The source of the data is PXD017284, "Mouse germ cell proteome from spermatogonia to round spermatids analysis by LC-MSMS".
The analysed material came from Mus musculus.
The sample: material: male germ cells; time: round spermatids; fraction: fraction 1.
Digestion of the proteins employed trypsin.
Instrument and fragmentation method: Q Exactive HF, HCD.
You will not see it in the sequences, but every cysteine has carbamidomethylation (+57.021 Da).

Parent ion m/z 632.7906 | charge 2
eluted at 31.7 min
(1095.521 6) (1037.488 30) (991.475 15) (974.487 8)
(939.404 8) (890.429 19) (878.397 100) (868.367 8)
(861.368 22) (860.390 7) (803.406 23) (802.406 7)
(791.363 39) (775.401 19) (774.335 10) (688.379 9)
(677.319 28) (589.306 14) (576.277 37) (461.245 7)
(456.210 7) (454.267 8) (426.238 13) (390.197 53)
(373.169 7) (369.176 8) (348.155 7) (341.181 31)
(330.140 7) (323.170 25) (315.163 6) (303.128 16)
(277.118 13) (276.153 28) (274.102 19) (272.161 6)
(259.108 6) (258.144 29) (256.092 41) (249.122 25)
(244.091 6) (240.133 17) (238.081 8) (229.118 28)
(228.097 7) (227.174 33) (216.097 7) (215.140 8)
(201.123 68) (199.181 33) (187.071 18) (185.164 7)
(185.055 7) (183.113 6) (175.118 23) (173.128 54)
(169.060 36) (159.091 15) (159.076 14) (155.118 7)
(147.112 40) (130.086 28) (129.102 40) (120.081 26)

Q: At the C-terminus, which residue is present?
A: Lysine, i.e. K.

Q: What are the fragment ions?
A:
- y1, 147.112
- y2, 276.153
- y3, 390.197
- y4, 576.277
- y5, 677.319
- y6, 791.363
- y7, 878.397
- y8, 991.475
- b2, 187.071
- b3, 274.102
- y1-H2O, 129.102
- y1-NH3, 130.086
- y2-H2O, 258.144
- y3-NH3, 373.169
- y6-NH3, 774.335
- y7-H2O, 860.390
- y7-NH3, 861.368
- b2-H2O, 169.060
- b3-H2O, 256.092
- b4-H2O, 369.176
- b5-H2O, 456.210
- a2, 159.076
- internal SL-CO, 173.128
- internal SL-H2O, 183.113
- internal SL, 201.123
- internal NT, 216.097
- internal NE, 244.091
- internal SNT, 303.128
- internal LSN, 315.163
- imm. W, 159.091

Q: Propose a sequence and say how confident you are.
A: EGSLSNTWNEK
Est. probability: 99%

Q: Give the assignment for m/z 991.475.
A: The m/z 991.475 peak is y8, meaning the last 8 residues (LSNTWNEK), charge 1+.